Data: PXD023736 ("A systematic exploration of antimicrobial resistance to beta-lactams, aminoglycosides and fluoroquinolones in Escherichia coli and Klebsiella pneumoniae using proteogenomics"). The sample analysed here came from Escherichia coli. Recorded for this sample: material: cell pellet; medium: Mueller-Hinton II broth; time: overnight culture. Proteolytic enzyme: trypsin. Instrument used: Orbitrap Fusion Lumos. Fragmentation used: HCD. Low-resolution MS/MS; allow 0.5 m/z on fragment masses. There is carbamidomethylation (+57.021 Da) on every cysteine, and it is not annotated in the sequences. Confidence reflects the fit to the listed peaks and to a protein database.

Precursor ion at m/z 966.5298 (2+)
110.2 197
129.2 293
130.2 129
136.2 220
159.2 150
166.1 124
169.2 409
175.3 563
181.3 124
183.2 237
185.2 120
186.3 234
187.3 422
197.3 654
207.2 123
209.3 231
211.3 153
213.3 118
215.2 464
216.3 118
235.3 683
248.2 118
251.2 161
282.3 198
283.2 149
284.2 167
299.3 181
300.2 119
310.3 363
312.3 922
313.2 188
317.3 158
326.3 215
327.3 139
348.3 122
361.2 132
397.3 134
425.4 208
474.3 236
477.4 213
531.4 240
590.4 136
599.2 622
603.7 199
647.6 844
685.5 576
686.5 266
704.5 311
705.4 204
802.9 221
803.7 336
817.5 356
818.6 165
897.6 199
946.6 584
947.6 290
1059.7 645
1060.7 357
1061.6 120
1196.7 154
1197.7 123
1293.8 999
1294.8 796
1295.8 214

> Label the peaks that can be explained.
  1293.8 y11+
  647.6 y11++
  1294.8 y11+ M+1
  197.3 b2-H2O+
  1059.7 y9+
  599.2 y10++
  946.6 y8+
  175.3 y1+
  215.2 b2+
  187.3 a2+
  310.3 b3-H2O+
  1060.7 y9+ M+1
  817.5 y7+
  704.5 y6+
  947.6 y8+ M+1
  474.3 y4+
  425.4 b4+
  110.2 Imm-H
  818.6 y7+ M+1
  1196.7 y10+
  397.3 a4+
  361.2 y3+
  1197.7 y10+ M+1

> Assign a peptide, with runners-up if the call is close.
ITLPVDPHLEITEIADR
P(correct): 0.99
Other possibilities: n/a

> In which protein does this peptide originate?
3-octaprenyl-4-hydroxybenzoate carboxy-lyase (ubiD, P58194), residues 25 to 41.

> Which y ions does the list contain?
y1, y3, y4, y6, y7, y8, y9, y10 and y11.

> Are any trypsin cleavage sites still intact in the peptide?
None.

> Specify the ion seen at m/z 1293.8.
m/z 1293.8 = y11+; the last 11 residues (PHLEITEIADR), charge 1+.